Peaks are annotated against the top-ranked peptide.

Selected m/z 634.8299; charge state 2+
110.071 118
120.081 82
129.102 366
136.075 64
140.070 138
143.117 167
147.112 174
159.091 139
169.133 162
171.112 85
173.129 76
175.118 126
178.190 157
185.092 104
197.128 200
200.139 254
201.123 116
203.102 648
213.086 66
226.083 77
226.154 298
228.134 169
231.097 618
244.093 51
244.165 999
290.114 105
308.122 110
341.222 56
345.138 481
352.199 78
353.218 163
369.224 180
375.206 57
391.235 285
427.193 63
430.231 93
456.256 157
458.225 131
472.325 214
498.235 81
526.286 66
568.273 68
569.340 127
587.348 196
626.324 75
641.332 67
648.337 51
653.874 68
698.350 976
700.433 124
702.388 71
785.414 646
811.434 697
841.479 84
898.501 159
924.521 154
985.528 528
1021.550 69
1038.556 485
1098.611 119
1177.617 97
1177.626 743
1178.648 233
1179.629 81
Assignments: 147.112 = y1+ +K, 244.165 = y2+ +P, 391.235 = y3+ +F, 641.332 = y5+ +SY, 698.350 = y6+ +G, 811.434 = y7+ +L, 924.521 = y8+ +L, 1038.556 = y9+ +N, 231.097 = b2+ +TE, 345.138 = b3+ +N, 458.225 = b4+ +L, 129.102 = y1-H2O+, 226.154 = y2-H2O+, 1021.550 = y9-NH3+, 213.086 = b2-H2O+, 203.102 = a2+, 430.231 = a4+, 626.324 = precursor-NH3++, 143.117 = int. LG-CO, 171.112 = int. LG, 200.139 = int. NL-CO, 226.083 = int. EN-H2O, 228.134 = int. NL, 244.093 = int. EN, 290.114 = int. GSY-H2O, 308.122 = int. GSY, 120.081 = imm F, 136.075 = imm Y
Peptide call: TENLLGSYFPK (confident)
Calculated mass: 1267.6449 Da | Error: +0.3 ppm | Share of listed intensity explained: 57% | Backbone bonds with an ion: 8 of 10 | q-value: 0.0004 | Order not fixed by the main ion series: T1-E2, S7-Y8

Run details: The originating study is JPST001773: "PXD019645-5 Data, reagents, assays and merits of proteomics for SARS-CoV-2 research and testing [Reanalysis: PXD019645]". The peptides result from digestion with trypsin. Mass spectrometer: Orbitrap Fusion Lumos.